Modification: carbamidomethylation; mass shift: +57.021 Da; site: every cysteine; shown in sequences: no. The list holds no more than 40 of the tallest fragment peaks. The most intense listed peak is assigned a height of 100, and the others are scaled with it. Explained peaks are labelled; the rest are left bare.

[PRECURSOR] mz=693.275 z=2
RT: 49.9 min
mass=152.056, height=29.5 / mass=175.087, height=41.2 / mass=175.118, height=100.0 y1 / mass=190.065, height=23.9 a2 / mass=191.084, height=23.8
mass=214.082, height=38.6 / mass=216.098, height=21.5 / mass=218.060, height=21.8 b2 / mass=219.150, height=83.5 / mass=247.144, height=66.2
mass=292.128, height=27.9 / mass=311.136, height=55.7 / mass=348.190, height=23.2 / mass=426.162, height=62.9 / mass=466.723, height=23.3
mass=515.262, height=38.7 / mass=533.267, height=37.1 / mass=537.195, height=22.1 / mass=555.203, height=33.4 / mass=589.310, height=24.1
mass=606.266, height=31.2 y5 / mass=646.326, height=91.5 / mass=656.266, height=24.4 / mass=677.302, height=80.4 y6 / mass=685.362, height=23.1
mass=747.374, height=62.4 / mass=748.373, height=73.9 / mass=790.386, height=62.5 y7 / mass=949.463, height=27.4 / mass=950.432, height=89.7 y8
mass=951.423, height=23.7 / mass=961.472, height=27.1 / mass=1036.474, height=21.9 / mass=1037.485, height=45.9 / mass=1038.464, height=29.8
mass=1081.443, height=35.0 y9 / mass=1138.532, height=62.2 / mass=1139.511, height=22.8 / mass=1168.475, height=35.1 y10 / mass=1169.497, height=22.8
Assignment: GCSMCLAMNADR
Estimated probability: 99%
Modified residues: only the fixed ones; Formula: C51H88N18O19S4; Monoisotopic mass: 1384.5356 Da; Explained intensity: 28%; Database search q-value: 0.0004; Source protein: 3-isopropylmalate dehydratase large subunit (leuC, Q1LKH4); Residues: 409-420; Taxon: Cupriavidus metallidurans; Measured neutral mass: 1384.535 Da; Peptide ends: one end was not made by the enzyme

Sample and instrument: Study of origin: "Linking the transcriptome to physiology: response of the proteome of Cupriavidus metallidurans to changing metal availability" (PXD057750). The sample was prepared from Cupriavidus metallidurans CH34. Sample conditions: medium: Tris-buffered mineral salt medium with sodium gluconate. Digested with trypsin. Mass spectrometer: Orbitrap Exploris 480. Fragmentation method: HCD.